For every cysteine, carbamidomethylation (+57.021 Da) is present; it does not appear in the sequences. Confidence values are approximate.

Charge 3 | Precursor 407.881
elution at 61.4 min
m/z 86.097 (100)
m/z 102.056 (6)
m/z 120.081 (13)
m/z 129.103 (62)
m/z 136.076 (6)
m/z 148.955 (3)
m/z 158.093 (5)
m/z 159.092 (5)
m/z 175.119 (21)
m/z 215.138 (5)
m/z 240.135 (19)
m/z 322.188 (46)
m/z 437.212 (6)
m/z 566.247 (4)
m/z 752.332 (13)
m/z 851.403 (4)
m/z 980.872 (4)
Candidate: LEKVWEDFR [confident, 99%]
Mods: none
Chemical formula: C57H84N14O16
Theoretical neutral mass: 1220.6190 Da
Precursor neutral mass: 1220.621 Da
Residues whose order the peaks leave open: L1-K3
Fragment annotation: {"86.097": "imm. L/I", "102.056": "imm. E", "120.081": "imm. F", "158.093": "y(1)-NH3", "159.092": "imm. W", "175.119": "y(1)", "215.138": "a(2)", "322.188": "y(2)", "437.212": "y(3)", "566.247": "y(4)", "752.332": "y(5)", "851.403": "y(6)"}

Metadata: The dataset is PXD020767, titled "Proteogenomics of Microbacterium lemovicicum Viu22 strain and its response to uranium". Species: Microbacterium sp. LEw-1055. Proteins were subjected to digestion with trypsin. Instrument used: Q Exactive HF.